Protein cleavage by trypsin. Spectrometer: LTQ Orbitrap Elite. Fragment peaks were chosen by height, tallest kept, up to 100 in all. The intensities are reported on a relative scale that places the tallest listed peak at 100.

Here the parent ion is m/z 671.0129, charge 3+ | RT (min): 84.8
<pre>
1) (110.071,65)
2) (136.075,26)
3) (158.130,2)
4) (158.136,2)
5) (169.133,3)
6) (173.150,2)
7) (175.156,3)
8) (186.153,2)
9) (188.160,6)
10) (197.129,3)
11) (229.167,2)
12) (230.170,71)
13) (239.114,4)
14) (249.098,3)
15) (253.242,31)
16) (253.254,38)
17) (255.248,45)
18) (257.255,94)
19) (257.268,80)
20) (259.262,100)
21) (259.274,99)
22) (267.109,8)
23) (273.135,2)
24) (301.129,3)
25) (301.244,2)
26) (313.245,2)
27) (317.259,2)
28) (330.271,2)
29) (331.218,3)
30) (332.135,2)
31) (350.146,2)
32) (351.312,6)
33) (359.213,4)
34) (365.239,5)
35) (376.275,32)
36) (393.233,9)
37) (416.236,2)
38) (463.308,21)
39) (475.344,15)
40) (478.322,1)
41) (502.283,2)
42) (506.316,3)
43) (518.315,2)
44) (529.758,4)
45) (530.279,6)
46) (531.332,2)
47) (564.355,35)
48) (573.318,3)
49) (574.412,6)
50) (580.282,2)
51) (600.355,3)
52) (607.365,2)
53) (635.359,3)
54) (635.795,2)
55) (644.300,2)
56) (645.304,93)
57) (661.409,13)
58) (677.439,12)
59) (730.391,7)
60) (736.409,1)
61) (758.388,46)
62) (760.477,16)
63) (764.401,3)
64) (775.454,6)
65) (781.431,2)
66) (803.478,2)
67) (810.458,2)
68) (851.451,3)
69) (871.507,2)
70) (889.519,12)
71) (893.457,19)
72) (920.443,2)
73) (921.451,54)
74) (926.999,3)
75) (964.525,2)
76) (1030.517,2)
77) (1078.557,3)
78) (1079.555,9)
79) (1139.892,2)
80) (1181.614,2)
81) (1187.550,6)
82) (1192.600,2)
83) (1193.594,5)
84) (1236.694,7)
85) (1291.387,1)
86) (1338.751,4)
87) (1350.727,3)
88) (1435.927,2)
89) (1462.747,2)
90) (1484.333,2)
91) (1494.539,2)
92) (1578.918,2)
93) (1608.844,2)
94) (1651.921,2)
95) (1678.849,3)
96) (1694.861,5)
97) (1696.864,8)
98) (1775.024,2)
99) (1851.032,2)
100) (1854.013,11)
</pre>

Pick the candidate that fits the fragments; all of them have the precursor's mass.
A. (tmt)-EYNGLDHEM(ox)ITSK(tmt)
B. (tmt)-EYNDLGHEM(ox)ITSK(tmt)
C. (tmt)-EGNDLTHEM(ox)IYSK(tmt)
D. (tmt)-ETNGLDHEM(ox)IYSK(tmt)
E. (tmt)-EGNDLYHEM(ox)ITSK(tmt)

E, i.e. (tmt)-EGNDLYHEM(ox)ITSK(tmt).

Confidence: near certain
What each peak is:
* 645.304 = b4
* 230.170 = tag ion
* 110.071 = immonium H
* 921.451 = b6
* 758.388 = b5
* 564.355 = y3
* 376.275 = y1
* 136.075 = immonium Y
* 463.308 = y2
* 893.457 = a6
* 760.477 = y5-CH4SO
* 889.519 = y6-CH4SO
* 677.439 = y4
* 730.391 = a5
* 1187.550 = b8
* 530.279 = b3
* 529.758 = b7++
* 359.213 = b1
* 331.218 = a1
* 502.283 = a3
* 416.236 = b2